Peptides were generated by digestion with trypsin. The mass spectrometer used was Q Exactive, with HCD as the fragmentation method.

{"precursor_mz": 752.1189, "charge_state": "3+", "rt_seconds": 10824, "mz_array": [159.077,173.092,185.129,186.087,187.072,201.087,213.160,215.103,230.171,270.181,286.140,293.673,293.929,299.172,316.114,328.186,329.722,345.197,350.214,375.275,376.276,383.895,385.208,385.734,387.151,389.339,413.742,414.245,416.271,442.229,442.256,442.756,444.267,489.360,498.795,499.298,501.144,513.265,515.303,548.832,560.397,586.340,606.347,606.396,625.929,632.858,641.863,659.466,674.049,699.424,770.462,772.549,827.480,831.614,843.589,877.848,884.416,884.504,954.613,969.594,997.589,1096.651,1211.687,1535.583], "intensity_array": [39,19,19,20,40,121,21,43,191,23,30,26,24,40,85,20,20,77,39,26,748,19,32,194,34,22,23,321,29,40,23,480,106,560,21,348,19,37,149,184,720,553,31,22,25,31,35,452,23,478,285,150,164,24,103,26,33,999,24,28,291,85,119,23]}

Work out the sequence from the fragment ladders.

Precursor record: m/z 752.1189 | charge 3+ | neutral mass 2253.335 Da.

y series, C-terminal residue first, counted from water plus a proton (19.018):
y1 376.276: +357.258 = K(+229.16)
y2 489.360: +113.084 = L/I
y3 560.397: +71.037 = A
y4 659.466: +99.069 = V
y5 772.549: +113.083 = L/I
y6 843.589: +71.040 = A
From the end of the y ladder to the whole peptide (MH+): 1410.75 = residues left unassigned

The b ladder begins at 1.007 (a proton) and is read from the N-terminus:
b1 345.197: +344.190 = D with the terminal +229.16
b2 444.267: +99.070 = V
b3 515.303: +71.036 = A
b4 586.340: +71.037 = A
b5 699.424: +113.084 = L/I
b6 770.462: +71.038 = A
b7 827.480: +57.018 = G
b8 884.504: +57.024 = G
b9 997.589: +113.085 = L/I
b10 1096.651: +99.062 = V
b11 1211.687: +115.036 = D

From b 1211.687, y 843.589 and the neutral mass: 200.07 = a gap consistent with A + E

Together the steps give [TMT6plex]-DVAALAGGLVD(200.07 Da)ALVALK[TMT6plex], with each open stretch written as its mass. I and L are not distinguished.

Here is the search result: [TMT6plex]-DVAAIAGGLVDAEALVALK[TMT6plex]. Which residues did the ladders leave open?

The gap of 200.07 is AE, calculated 200.080.
Total: 2253.335 Da calculated, 2253.335 Da from the precursor.

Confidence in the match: firm, 99%
Fragment assignments: 159.077 (internal-DA-CO); 173.092 (internal-AE-CO); 185.129 (internal-AI); 186.087 (internal-AGG); 187.072 (internal-DA); 201.087 (internal-AE); 213.160 (internal-LV); 215.103 (internal-VD); 230.171 (whole tag); 270.181 (internal-GLV); 286.140 (internal-VDA); 299.172 (internal-IAGG); 316.114 (internal-DAE); 328.186 (internal-LVD); 345.197 (b1); 376.276 (y1); 385.208 (internal-GLVD); 387.151 (internal-DAEA); 416.271 (a2); 444.267 (b2); 489.360 (y2); 515.303 (b3); 560.397 (y3); 586.340 (b4); 659.466 (y4); 699.424 (b5); 770.462 (b6); 772.549 (y5); 827.480 (b7); 843.589 (y6); 884.504 (b8); 954.613 (y7-H2O); 969.594 (a9); 997.589 (b9); 1096.651 (b10); 1211.687 (b11)